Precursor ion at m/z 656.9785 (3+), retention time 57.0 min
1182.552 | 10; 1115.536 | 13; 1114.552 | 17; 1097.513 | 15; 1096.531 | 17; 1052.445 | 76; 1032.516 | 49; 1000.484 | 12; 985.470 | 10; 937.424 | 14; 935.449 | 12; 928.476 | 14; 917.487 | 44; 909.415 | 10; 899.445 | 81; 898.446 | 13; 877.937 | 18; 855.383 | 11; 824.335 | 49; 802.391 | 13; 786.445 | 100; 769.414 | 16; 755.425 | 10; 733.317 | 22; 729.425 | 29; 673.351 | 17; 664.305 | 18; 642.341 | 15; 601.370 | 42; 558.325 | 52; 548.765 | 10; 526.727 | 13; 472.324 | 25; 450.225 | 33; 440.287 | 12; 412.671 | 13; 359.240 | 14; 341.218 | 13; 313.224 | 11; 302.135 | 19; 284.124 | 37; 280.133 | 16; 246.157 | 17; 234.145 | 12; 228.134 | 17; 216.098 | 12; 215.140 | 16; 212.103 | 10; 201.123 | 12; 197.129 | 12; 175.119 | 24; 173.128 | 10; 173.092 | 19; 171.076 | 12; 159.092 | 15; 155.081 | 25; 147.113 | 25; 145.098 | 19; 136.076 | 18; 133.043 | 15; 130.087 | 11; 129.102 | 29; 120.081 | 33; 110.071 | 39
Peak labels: 175.119 is y(1) | 246.157 is y(2) | 359.240 is y(3) | 472.324 is y(4) | 601.370 is y(5) | 729.425 is y(6) | 786.445 is y(7) | 917.487 is y(8) | 1032.516 is y(9) | 664.305 is b(6) | 824.335 is b(7) | 412.671 is b(7)++ | 937.424 is b(8) | 1052.445 is b(9) | 526.727 is b(9)++ | 769.414 is y(7)-NH3 | 280.133 is b(5)-H2O++ | 120.081 is imm. F | 133.043 is imm. C(cam)
Top candidate: ADRFSSC[Carbamidomethyl]IDMGQELLAR
P(correct): 99%
Calculated monoisotopic mass: 1967.9193 Da
Share of listed intensity explained: 42%
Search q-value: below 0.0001
Species: Mus musculus
Residues the ladder does not order: A1-S6

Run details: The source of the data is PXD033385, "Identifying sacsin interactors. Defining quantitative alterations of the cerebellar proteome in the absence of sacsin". The study covers Homo sapiens and Mus musculus. Sample details: strain: C57BL/6; material: cerebellum; genotype: wild type; extract: whole tissue lysate (8 M urea); method: Orbitrap Exploris 480. The peptides result from digestion with trypsin. Spectra were acquired by HCD fragmentation.